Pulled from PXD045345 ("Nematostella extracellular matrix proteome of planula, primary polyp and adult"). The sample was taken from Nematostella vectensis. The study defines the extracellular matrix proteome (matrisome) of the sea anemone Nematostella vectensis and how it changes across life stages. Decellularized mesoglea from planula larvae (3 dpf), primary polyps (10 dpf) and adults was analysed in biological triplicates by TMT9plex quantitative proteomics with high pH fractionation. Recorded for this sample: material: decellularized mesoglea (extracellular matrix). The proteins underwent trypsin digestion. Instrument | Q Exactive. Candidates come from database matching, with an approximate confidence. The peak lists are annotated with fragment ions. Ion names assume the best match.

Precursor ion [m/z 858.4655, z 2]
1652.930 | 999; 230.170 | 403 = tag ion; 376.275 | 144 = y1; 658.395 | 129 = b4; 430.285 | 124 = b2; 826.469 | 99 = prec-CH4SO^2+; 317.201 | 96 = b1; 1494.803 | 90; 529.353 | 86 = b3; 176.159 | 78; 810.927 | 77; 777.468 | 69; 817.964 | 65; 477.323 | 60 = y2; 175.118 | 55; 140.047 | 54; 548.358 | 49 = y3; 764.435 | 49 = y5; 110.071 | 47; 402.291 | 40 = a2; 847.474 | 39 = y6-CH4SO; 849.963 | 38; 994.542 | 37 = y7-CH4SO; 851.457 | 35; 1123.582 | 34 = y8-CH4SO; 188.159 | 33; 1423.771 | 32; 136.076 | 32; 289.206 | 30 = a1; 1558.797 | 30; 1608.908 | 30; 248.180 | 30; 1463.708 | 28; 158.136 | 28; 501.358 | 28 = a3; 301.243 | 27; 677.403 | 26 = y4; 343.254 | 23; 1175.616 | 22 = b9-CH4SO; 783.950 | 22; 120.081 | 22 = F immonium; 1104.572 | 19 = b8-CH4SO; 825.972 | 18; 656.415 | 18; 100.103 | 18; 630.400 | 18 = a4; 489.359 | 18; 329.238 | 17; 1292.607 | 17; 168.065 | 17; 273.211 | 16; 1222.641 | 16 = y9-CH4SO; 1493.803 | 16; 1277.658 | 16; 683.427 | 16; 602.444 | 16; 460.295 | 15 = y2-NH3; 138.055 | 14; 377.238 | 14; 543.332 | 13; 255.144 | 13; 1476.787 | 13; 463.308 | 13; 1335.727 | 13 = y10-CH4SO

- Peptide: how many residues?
  Its length is 11 residues.

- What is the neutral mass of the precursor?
  With 1.00728 as the proton mass, (m/z − 1.00728) × 2 = 1714.916 Da.

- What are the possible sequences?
  (+229.16)-SLVEFM(+15.99)SEATK(+229.16)
Chance of being right: 99%
Not ruled out: none close